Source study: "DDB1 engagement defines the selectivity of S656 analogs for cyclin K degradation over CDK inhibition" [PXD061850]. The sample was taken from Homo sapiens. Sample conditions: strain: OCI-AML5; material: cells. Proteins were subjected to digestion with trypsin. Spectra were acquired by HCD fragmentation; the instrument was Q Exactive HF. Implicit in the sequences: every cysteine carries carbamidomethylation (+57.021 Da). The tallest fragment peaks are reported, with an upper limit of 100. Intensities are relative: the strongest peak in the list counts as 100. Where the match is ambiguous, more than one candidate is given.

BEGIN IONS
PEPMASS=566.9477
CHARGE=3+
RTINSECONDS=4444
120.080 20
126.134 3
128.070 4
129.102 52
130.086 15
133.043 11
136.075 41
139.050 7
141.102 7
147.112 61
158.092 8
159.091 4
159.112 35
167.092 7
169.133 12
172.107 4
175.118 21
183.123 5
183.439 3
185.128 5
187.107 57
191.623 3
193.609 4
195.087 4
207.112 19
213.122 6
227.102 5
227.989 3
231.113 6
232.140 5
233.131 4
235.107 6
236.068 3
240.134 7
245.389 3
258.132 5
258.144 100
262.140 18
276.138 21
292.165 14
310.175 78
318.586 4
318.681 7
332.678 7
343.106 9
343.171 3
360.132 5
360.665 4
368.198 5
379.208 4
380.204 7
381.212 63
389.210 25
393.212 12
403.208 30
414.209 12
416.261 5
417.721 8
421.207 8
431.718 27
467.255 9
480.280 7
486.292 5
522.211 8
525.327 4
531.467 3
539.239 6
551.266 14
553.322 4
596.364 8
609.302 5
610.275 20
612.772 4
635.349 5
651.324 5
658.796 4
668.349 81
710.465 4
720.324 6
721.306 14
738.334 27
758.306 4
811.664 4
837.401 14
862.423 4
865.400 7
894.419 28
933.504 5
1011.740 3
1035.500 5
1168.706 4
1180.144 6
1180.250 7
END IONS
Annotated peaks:
175.12,y1
232.14,y2
379.21,y3
539.24,y4
610.28,y5
738.33,y6
837.40,y7
894.42,y8
183.12,b1
553.32,b4
668.35,b5
403.21,b6²⁺
862.42,b7
431.72,b7²⁺
158.09,y1-NH3
522.21,y4-NH3
721.31,y6-NH3
233.13,b3-NH3²⁺
651.32,b5-NH3
525.33,a4
360.13,QAC internal
120.08,imm(F)
133.04,imm(C(cam))
159.09,imm(W)
Assignment: [Delta:H(2)C(2)]-RLWADHGVQACFGR - 0.80
Observed mass: 1697.821 Da